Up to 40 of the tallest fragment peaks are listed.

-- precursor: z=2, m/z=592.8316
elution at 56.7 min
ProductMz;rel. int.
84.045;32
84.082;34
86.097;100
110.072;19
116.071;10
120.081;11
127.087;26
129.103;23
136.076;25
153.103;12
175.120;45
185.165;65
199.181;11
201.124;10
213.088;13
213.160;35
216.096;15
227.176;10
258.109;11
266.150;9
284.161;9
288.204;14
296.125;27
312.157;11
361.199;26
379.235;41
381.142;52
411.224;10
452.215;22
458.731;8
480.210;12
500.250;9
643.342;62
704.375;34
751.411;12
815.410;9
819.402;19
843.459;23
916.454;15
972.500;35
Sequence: VLESIPEELR
Estimated probability: 50%
Lower-ranked matches: VIESIPEELR, 50%
Mass alone cannot separate the I and L versions.
Fragment annotation (top candidate):
mz,ion
84.05,immonium E-H2O
86.10,immonium L/I
175.12,y1
185.17,a2
201.12,internal SI
213.16,b2
288.20,y2
411.22,b4-H2O
643.34,y5
843.46,y7
972.50,y8

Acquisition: Sample from Methanococcus maripaludis. Sample conditions: strain: JJ (DSM 2067); genome: CP026606; material: cells; medium: McSe medium. Peptides were produced with trypsin as the protease. MS/MS on Q Exactive, fragmentation by HCD.